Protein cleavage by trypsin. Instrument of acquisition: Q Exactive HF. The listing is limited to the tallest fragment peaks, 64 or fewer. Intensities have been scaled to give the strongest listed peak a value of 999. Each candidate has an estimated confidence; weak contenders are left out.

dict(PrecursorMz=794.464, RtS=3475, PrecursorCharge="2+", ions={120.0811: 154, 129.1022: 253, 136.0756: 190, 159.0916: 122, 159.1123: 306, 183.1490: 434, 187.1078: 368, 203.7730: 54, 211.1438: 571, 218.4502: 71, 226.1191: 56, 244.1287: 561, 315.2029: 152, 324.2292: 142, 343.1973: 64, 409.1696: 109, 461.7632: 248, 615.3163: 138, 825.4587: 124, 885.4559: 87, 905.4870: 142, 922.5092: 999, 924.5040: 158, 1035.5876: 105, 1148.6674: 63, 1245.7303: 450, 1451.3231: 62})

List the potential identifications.
SVGVPIIPPLPAAGSGR (99%)

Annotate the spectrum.
a(2) 159.1123, int PI-CO 183.1490, b(2) 187.1078, int PI 211.1438, b(3)-H2O 226.1191, b(3) 244.1287, a(4) 315.2029, int PII 324.2292, b(4) 343.1973, y(10)^2 461.7632, y(7) 615.3163, y(9) 825.4587, y(10)-NH3 905.4870, y(10) 922.5092, y(11) 1035.5876, y(12) 1148.6674, y(13) 1245.7303